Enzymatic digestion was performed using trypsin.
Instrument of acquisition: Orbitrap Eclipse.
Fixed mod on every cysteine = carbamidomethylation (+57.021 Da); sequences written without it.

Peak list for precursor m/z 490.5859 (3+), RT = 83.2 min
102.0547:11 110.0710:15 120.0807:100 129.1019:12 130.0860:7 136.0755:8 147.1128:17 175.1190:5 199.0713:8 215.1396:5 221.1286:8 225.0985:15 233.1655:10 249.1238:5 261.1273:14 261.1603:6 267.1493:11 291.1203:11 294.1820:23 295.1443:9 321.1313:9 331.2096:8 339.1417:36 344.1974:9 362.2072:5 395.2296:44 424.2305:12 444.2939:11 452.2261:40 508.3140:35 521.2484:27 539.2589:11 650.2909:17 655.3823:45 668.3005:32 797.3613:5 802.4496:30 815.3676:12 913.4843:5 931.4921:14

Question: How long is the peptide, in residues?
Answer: Number of residues: 12.

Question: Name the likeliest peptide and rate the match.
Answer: HSNLSEFFITFK
Probability correct: 0.99

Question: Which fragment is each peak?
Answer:
- Imm-E, 102.0547
- Imm-H, 110.0710
- Imm-F, 120.0807
- y1-H2O, 129.1019
- y1-NH3, 130.0860
- y1, 147.1128
- internal IT, 215.1396
- internal TF-CO, 221.1286
- b2, 225.0985
- internal FI-CO, 233.1655
- internal TF, 249.1238
- b5-H2O 2+, 261.1273
- internal FI, 261.1603
- internal FF-CO, 267.1493
- y2, 294.1820
- internal FF, 295.1443
- b3-H2O, 321.1313
- b3, 339.1417
- internal FIT-H2O, 344.1974
- internal FIT, 362.2072
- y3, 395.2296
- a4, 424.2305
- b4, 452.2261
- y4, 508.3140
- b5-H2O, 521.2484
- b5, 539.2589
- b6-H2O, 650.2909
- y5, 655.3823
- b6, 668.3005
- b7-H2O, 797.3613
- y6, 802.4496
- b7, 815.3676
- y7-H2O, 913.4843
- y7, 931.4921

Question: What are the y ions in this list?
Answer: y1, y2, y3, y4, y5, y6 and y7.

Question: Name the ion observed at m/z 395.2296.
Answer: The peak at m/z 395.2296 is y3: the last 3 residues (TFK), charge 1+.

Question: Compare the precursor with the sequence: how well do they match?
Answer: The error is +0.5 ppm, given a calculated m/z of 490.5856.

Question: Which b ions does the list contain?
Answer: b2, b3, b4, b5, b6 and b7.